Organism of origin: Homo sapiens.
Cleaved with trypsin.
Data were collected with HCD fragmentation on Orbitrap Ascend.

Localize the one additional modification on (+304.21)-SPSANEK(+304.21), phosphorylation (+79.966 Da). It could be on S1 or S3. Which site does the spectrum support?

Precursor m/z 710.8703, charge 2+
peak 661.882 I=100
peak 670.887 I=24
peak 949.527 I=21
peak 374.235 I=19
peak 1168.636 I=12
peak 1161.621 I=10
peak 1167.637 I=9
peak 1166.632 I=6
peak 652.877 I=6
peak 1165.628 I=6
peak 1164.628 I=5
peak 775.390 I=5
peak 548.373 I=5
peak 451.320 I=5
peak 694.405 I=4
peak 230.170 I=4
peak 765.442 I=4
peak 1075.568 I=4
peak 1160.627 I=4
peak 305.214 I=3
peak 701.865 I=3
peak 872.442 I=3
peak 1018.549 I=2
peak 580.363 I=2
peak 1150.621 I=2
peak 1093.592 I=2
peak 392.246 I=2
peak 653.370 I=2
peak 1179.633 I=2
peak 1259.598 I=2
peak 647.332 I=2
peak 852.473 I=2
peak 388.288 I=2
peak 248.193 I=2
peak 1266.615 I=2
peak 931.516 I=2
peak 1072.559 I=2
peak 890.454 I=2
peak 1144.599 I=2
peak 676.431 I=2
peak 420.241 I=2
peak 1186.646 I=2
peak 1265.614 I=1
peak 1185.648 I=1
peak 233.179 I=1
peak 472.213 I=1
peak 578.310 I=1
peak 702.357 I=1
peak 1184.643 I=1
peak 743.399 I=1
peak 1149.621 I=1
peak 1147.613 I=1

Compatible with b(1) at 472.213, y(5) at 852.473 and y(6) at 949.527: S1. Not compatible: S3. Modified at S1: (+304.21)-S(+79.97)PSANEK(+304.21).

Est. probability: 0.99
Labelled peaks: 661.882 prec-H3PO4++, 949.527 y(6), 451.320 y(1), 694.405 y(3), 765.442 y(4), 305.214 intact tag, 701.865 prec-H2O++, 872.442 b(6)-H3PO4, 580.363 y(2), 852.473 y(5), 931.516 y(6)-H2O, 472.213 b(1), 702.357 prec-NH3++, 743.399 b(5)-H3PO4